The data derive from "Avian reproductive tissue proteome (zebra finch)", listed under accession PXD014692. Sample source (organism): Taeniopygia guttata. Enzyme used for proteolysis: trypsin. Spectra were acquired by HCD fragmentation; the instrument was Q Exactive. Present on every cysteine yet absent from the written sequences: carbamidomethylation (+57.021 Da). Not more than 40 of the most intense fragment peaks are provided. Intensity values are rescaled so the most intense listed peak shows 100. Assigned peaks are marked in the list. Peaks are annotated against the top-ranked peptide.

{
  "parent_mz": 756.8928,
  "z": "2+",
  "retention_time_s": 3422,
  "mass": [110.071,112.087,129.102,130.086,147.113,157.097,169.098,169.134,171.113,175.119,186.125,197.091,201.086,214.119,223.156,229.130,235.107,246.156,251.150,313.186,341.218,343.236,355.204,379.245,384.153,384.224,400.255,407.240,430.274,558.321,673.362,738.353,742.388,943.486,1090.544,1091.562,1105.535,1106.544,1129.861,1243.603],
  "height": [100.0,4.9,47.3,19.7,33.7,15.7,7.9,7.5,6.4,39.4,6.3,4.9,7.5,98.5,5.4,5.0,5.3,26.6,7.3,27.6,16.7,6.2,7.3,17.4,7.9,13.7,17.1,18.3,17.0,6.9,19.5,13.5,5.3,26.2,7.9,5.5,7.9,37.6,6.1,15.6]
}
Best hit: no confident match